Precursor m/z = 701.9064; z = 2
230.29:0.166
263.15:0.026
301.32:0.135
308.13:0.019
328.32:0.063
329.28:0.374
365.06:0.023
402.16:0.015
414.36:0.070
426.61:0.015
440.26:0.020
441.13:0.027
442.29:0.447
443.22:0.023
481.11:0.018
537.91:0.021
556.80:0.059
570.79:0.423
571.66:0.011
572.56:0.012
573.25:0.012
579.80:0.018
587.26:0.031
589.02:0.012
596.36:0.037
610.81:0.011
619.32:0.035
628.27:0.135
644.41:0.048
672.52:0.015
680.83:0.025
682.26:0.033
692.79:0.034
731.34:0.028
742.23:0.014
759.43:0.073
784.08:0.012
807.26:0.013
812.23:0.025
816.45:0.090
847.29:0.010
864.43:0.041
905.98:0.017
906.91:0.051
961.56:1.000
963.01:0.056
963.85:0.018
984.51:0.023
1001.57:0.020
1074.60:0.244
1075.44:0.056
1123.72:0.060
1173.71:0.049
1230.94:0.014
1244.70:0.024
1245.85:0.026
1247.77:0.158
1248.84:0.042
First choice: [+229.1629]-VIPGYGPARPF
Confidence in the match: secure
PTMs: a TMT 6/10/11-plex tag on the N-terminus
Molecular formula: C65[13C]4H104N15[15N]O15
Theoretical neutral mass: 1401.7972 Da
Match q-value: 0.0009
Precursor neutral mass: 1401.798 Da
Specificity: one end was not made by the enzyme
Stretches of unproven order: P7-A8
Explained peaks:
ion	m/z
y2 +PF	263.15
y5 +PAR	587.26
y6 +G	644.41
y8 +GY	864.43
y9 +P	961.56
y10 +I	1074.60
y10++	537.91
b1 +[+229.1629]-V	329.28
b2 +I	442.29
b4 +PG	596.36
b5 +Y	759.43
b6 +G	816.45
b8 +PA	984.51
b9++ +R	570.79
b10++ +P	619.32
b9-NH3	1123.72
a1	301.32
a2	414.36
b2 isotope	443.22
y10 isotope	1075.44

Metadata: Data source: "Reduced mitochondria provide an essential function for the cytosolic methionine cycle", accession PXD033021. Sample from Paratrimastix pyriformis. Recorded for this sample: material: cells; tmt channels: differential centrifugation subcellular fractions (LOPIT). The enzyme used for digestion was trypsin. Tandem mass spectra were obtained on Orbitrap Fusion by means of CID fragmentation. Low-resolution MS/MS; allow 0.5 m/z on fragment masses.